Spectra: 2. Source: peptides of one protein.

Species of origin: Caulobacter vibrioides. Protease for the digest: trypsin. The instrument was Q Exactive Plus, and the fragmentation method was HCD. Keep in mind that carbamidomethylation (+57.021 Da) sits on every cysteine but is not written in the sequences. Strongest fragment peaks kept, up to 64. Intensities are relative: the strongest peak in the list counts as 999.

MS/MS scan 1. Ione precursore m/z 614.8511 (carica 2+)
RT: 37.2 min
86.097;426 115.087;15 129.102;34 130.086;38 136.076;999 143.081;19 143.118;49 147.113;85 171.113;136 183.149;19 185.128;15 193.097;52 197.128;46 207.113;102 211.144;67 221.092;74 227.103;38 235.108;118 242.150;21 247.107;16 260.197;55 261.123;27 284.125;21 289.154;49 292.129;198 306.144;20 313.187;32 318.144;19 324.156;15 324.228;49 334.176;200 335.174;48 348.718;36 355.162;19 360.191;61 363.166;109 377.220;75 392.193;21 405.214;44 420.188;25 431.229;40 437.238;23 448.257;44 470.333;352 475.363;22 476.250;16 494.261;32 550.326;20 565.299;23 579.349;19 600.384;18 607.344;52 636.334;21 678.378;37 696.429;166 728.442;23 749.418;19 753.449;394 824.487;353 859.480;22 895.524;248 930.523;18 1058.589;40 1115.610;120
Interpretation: IGYAAGPEPLIK
Confidence in the match: near certain
Other possibilities: none in contention
Assignments: 86.097 imm(L/I) | 115.087 int. AA-CO | 129.102 y1-H2O | 130.086 y1-NH3 | 136.076 imm(Y) | 143.081 int. AA | 143.118 a2 | 147.113 y1 | 171.113 b2 | 183.149 int. PL-CO | 193.097 int. GY-CO | 207.113 int. YA-CO | 211.144 int. PL | 221.092 int. GY | 227.103 int. PE | 235.108 int. YA | 260.197 y2 | 284.125 int. GPE | 292.129 int. GYA | 306.144 int. YAA | 324.156 int. PEP | 324.228 int. PLI | 334.176 b3 | 348.718 y6²⁺ | 355.162 int. AGPE | 363.166 int. GYAA | 377.220 a4 | 405.214 b4 | 437.238 int. PEPL | 448.257 a5 | 470.333 y4 | 476.250 b5 | 550.326 int. PEPLI | 696.429 y6 | 753.449 y7 | 824.487 y8 | 895.524 y9 | 1058.589 y10 | 1115.610 y11

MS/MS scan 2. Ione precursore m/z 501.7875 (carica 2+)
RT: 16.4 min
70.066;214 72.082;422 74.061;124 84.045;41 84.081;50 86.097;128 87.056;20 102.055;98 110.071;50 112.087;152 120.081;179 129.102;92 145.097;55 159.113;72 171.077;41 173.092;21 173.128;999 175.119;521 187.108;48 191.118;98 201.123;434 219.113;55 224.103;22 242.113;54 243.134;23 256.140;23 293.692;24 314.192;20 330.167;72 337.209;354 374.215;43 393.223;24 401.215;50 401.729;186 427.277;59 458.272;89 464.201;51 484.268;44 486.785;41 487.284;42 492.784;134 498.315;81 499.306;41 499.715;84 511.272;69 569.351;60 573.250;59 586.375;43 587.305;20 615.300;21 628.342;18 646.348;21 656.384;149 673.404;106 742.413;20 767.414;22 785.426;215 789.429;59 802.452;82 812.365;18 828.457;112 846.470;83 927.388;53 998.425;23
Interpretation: SLESAALRR
Confidence in the match: near certain
Other possibilities: none in contention
Assignments: 84.045 imm(E-H2O) | 86.097 imm(L/I) | 102.055 imm(E) | 112.087 imm(R-NH3) | 173.128 a2 | 175.119 y1 | 201.123 b2 | 243.134 int. LE | 293.692 y5²⁺ | 314.192 y2-NH3 | 330.167 b3 | 337.209 y6²⁺ | 401.729 y7²⁺ | 427.277 y3-NH3 | 458.272 y8²⁺ | 492.784 precursor-H2O²⁺ | 498.315 y4-NH3 | 569.351 y5-NH3 | 586.375 y5 | 656.384 y6-NH3 | 673.404 y6 | 785.426 y7-NH3 | 802.452 y7 | 828.457 b8

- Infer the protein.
  Aminotransferase (CCNA_01603, A0A0H3C8I0).

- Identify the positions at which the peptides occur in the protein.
  SLESAALRR (2-10), IGYAAGPEPLIK (248-259).

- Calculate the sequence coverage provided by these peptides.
  Sequence coverage is 5% (21 of 400 residues).